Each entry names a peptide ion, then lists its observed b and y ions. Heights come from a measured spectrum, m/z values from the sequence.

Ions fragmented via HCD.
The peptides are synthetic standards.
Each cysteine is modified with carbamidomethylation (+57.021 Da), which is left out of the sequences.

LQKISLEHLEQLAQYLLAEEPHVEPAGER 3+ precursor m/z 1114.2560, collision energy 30
175.119 (21) (y1)
242.150 (25) (b2)
447.725 (8) (y8++)
483.329 (17) (b4)
496.251 (47) (y9++)
529.273 (54) (y5)
560.773 (5) (y10++)
625.294 (9) (y11++)
658.315 (29) (y6)
660.813 (14) (y12++)
683.445 (6) (b6)
716.912 (5) (b12++)
717.355 (13) (y13++)
752.430 (10) (b13++)
757.384 (16) (y7)
812.488 (11) (b7)
816.459 (28) (b14++)
894.443 (10) (y8)
897.991 (32) (b15++)
949.547 (12) (b8)
954.533 (28) (b16++)
991.496 (100) (y9)
1011.075 (14) (b17++)
1046.594 (8) (b18++)
1062.631 (7) (b9)
1120.538 (22) (y10)
1175.636 (14) (b20++)
1191.673 (7) (b10)
1249.581 (31) (y11)
1265.140 (10) (y22++)
1320.618 (39) (y12)
1329.661 (12) (y23++)
1429.720 (8) (y25++)
1433.702 (20) (y13)
1546.786 (9) (y14)

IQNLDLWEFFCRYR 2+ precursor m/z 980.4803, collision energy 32
175.119 (15) (y1)
242.150 (26) (b2)
338.182 (8) (y2)
356.193 (19) (b3)
469.277 (2) (b4)
494.283 (2) (y3)
539.250 (2) (y7++)
584.304 (9) (b5)
632.290 (5) (y8++)
654.314 (3) (y4)
688.832 (100) (y9++)
697.388 (1) (b6)
746.346 (6) (y10++)
801.382 (4) (y5)
802.888 (4) (y11++)
859.909 (7) (y12++)
883.467 (1) (b7)
923.938 (6) (y13++)
948.451 (9) (y6)
1012.510 (2) (b8)
1077.493 (4) (y7)
1263.573 (3) (y8)
1376.657 (2) (y9)
1491.684 (3) (y10)

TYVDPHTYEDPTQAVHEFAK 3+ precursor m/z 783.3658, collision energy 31
147.113 (22) (y1)
183.113 (3) (y3++)
218.150 (12) (y2)
265.118 (100) (b2)
364.187 (13) (b3)
365.218 (15) (y3)
365.698 (3) (y6++)
479.214 (12) (b4)
494.261 (16) (y4)
515.769 (4) (y9++)
564.296 (53) (y10++)
611.257 (7) (b10++)
621.809 (4) (y11++)
631.320 (43) (y5)
659.783 (4) (b11++)
713.325 (6) (b6)
730.388 (27) (y6)
767.862 (4) (y13++)
801.425 (45) (y7)
809.855 (6) (b14++)
814.373 (8) (b7)
818.386 (10) (y14++)
886.916 (17) (y15++)
927.918 (6) (b16++)
929.484 (24) (y8)
935.442 (64) (y16++)
992.440 (8) (b17++)
992.955 (11) (y17++)
1030.532 (11) (y9)
1042.490 (15) (y18++)
1106.479 (8) (b9)
1127.584 (24) (y10)
1221.506 (29) (b10)
1242.611 (6) (y11)
1371.654 (6) (y12)